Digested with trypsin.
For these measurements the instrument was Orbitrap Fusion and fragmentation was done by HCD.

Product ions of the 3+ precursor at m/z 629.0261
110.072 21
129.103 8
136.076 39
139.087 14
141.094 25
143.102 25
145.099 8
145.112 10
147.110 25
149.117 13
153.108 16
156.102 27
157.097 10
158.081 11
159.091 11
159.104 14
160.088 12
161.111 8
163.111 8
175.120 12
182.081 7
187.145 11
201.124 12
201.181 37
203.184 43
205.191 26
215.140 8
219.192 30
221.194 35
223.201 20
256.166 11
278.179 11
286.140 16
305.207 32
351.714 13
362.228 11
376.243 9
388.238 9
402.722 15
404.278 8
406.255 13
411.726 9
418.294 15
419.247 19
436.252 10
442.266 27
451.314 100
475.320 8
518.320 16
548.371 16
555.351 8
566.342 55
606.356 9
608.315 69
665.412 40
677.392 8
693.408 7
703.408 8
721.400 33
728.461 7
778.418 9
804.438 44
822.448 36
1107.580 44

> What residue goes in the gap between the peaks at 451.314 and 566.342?
A gap of 115.028 fits aspartate (D), residue mass 115.027.

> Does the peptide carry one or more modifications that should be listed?
Yes, it bears an iTRAQ 8-plex tag on the N-terminus and an iTRAQ 8-plex tag on K12.

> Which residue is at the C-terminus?
Residue: lysine (K).

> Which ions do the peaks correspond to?
286.140,int(LGD)
406.255,b_1
451.314,y_1
566.342,y_2
608.315,b_3
665.412,y_3
693.408,a_4
721.400,b_4
804.438,b_5-H2O
822.448,b_5
1107.580,b_8

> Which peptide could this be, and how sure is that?
(+304.21)-TSDLTLGDIVDK(+304.21) 99%

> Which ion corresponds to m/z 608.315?
Ion b_3 is the peak at m/z 608.315: the first 3 residues (TSD), charge 1+.